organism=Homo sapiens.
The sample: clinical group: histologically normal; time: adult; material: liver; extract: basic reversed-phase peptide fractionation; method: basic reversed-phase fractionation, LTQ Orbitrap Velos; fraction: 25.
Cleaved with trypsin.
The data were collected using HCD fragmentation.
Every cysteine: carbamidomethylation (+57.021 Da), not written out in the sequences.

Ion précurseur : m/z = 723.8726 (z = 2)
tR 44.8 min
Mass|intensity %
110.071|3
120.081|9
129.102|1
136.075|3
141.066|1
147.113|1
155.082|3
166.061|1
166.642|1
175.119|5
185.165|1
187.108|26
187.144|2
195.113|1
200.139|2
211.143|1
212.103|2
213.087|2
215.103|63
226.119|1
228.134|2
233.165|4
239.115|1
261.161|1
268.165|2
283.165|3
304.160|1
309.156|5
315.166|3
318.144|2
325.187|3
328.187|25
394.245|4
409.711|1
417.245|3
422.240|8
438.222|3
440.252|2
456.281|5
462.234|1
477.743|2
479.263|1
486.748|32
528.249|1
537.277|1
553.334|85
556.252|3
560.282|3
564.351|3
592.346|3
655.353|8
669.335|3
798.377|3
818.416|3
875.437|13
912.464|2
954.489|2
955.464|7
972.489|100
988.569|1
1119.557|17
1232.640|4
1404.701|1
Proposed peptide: DVLFPGYTHLQ[+0.9840]R
ID confidence: 99%
Mods: deamidation on Q11
Precursor mass error: +0.2 ppm
Share of listed intensity explained: 68%
Protein match: Argininosuccinate lyase (ASL, P04424)
Residues: 152-163
Organism: Homo sapiens
Fragment annotation: 110.07 = H immonium | 120.08 = F immonium | 136.08 = Y immonium | 155.08 = int. PG | 175.12 = y1 | 187.11 = a2 | 215.10 = b2 | 233.17 = int. LF-CO | 239.12 = int. TH | 261.16 = int. LF | 304.16 = y2 | 318.14 = int. PGY | 328.19 = b3 | 409.71 = y6++ | 417.25 = y3 | 438.22 = y7++ | 477.74 = y8-H2O++ | 486.75 = y8++ | 537.28 = y4-NH3 | 556.25 = int. PGYTH | 560.28 = y9++ | 655.35 = y5 | 669.34 = int. PGYTHL | 818.42 = y6 | 875.44 = y7 | 955.46 = y8-NH3 | 972.49 = y8 | 1119.56 = y9 | 1232.64 = y10